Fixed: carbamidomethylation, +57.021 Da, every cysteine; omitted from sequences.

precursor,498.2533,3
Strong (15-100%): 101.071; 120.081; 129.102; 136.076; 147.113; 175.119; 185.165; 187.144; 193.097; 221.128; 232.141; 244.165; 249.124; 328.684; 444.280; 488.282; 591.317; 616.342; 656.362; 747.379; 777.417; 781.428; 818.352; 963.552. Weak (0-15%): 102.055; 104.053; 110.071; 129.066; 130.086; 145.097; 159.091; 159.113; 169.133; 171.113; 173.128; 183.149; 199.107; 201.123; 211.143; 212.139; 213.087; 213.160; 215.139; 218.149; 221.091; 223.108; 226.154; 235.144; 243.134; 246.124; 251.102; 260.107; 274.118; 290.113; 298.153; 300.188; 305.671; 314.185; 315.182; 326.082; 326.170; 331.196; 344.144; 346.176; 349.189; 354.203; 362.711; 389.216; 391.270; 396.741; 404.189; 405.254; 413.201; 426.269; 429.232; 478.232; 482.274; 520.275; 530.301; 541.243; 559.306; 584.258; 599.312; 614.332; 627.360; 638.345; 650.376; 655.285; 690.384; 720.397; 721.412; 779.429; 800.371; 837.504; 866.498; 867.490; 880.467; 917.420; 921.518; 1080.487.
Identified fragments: [(175.12, "y1 +R"), (232.14, "y2 +G"), (404.19, "y4 +GD"), (541.24, "y5 +H"), (655.29, "y6 +N"), (818.35, "y7 +Y"), (917.42, "y8 +V"), (1080.49, "y9 +Y"), (584.26, "y10++ +S"), (213.16, "b2 +LV"), (185.17, "a2"), (110.07, "H immonium"), (136.08, "Y immonium")]
Peptide: LVISYVYNHGDGR (prob. 98%)
Modifications: none
Monoisotopic mass: 1491.7470 Da
Mass error: -6.0 ppm
Explained intensity: 18%
Backbone bonds with an ion: 10 of 12
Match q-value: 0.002
Protein: ADF-H domain-containing protein (DPMN_095697, A0A9D4L6Z7)
Measured neutral mass: 1491.738 Da
Cleavage: one end was not made by the enzyme
Residues whose order the peaks leave open: L1-V2, G10-D11

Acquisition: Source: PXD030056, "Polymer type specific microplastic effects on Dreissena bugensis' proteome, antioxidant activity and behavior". Material from Dreissena rostriformis bugensis was analysed. Recorded for this sample: material: digestive gland. Protease for the digest: trypsin. MS used: Q Exactive HF-X.